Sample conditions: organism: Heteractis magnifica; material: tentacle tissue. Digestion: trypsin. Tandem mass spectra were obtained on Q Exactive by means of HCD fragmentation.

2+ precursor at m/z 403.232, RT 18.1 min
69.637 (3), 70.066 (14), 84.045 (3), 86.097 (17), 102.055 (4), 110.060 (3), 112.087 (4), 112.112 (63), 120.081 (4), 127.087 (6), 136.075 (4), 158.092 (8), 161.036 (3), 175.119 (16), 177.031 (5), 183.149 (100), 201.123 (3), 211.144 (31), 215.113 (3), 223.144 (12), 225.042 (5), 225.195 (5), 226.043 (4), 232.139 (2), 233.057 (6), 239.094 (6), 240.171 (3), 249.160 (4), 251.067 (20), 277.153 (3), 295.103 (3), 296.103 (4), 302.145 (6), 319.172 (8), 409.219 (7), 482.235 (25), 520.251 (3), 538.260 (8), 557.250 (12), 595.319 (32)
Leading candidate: [+26.0157]-ALLYSGR (probable, 85%)
Modified residues: an acetaldehyde adduct on the N-terminus
Theoretical neutral mass: 804.4494 Da
Bond coverage: 5 of 6
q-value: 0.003
Measured neutral mass: 804.449 Da
Peak assignments: 70.066 a1 | 86.097 imm L/I | 112.087 imm R-NH3 | 136.075 imm Y | 158.092 y1-NH3 | 175.119 y1 | 183.149 a2 | 211.144 b2 | 215.113 y2-NH3 | 232.139 y2 | 249.160 internal LY-CO | 277.153 internal LY | 302.145 y3-NH3 | 319.172 y3 | 482.235 y4 | 595.319 y5